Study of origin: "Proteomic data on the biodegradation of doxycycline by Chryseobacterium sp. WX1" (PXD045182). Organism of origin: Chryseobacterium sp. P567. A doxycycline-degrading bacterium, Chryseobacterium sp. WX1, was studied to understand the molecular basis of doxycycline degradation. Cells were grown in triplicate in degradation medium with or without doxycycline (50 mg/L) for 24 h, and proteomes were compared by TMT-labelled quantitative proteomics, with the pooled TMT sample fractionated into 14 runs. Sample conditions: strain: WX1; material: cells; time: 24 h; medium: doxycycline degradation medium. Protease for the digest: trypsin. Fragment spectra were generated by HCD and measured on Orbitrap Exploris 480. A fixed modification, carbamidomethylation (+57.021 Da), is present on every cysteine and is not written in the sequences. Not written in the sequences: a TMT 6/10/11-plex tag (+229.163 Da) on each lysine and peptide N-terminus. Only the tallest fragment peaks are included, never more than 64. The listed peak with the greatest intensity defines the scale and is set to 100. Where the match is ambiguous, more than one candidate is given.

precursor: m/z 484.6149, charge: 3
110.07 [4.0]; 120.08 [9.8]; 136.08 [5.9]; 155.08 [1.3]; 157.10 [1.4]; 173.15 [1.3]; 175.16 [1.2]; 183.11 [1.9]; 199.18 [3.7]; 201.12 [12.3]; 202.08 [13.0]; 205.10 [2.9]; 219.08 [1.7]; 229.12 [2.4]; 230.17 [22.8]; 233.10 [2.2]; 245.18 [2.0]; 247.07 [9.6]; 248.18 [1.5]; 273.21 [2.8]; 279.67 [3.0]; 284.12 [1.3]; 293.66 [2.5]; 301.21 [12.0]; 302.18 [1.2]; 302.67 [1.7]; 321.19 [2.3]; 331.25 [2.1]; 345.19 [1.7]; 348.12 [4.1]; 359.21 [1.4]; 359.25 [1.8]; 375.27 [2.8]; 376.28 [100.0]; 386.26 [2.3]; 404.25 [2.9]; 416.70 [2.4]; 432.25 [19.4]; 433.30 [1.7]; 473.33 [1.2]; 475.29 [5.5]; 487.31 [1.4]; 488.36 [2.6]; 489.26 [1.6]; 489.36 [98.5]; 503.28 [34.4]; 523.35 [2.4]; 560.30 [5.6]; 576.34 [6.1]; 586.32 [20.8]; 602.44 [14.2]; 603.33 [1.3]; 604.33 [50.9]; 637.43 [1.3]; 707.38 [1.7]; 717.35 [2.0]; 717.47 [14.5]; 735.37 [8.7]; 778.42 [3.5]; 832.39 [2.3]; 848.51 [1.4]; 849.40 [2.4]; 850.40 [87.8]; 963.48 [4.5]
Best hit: AMATMDIIK
ID confidence: 99%
Alternative assignments: none
Modifications: only the fixed ones
Formula: C58[13C]8H116N12[15N]2O17S2
Explained intensity: 84%
Bonds covered: 8 of 8
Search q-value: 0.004
Precursor neutral mass: 1450.823 Da
Peptide ends: one end was not made by the enzyme
Ion assignments:
201.12: internal DI-CO
205.10: internal TM-CO
219.08: internal MD-CO
229.12: internal DI
230.17: intact tag
233.10: internal TM
245.18: y(2)++
247.07: internal MD
273.21: a(1)
301.21: b(1)
348.12: internal TMD
359.25: y(1)-NH3
376.28: y(1)
404.25: a(2)
432.25: b(2)
489.36: y(2)
503.28: b(3)
576.34: a(4)
586.32: b(4)-H2O
602.44: y(3)
604.33: b(4)
707.38: a(5)
717.47: y(4)
735.37: b(5)
832.39: b(6)-H2O
848.51: y(5)
850.40: b(6)
963.48: b(7)